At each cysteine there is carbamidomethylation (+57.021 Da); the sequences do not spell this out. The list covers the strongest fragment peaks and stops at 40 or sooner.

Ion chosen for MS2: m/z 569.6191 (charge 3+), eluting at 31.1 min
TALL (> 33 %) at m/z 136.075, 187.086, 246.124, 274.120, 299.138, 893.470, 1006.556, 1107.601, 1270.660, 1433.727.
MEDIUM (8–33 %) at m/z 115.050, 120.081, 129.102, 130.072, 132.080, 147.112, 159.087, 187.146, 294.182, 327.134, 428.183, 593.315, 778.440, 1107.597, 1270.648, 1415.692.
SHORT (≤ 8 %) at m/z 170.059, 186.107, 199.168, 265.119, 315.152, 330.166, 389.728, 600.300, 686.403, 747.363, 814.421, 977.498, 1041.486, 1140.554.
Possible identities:
* SWYYTIDGKAEVFK [99%]
Formula: C82H115N17O23
Precursor mass error: +0.2 ppm
Matched intensity: 74%
Bond coverage: 8 of 13
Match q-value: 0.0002
Precursor neutral mass: 1705.835 Da
Ion assignments: [(246.124, "a2"), (299.138, "internal-YY-28"), (893.470, "y8"), (1433.727, "y12"), (274.120, "b2"), (1107.601, "y10"), (136.075, "imm. Y"), (1006.556, "y9"), (1270.660, "y11"), (778.440, "y7"), (327.134, "internal-YY"), (428.183, "internal-YYT"), (294.182, "y2"), (120.081, "imm. F"), (129.102, "y1-18"), (147.112, "y1"), (1415.692, "y12-18"), (265.119, "internal-YT"), (389.728, "y7^2"), (330.166, "internal-TID")]

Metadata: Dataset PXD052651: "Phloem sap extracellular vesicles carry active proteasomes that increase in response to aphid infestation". The sample material stems from Cucumis melo var. momordica. The study characterises the proteome of extracellular vesicles isolated from melon phloem sap and asks how it changes in response to aphid infestation. Vesicle samples from aphid-infested and non-infested plants were analysed; each run holds two pooled samples, with two runs per condition. Experimental condition: material: phloem sap extracellular vesicles. enzyme=trypsin. Data acquired on TripleTOF 5600.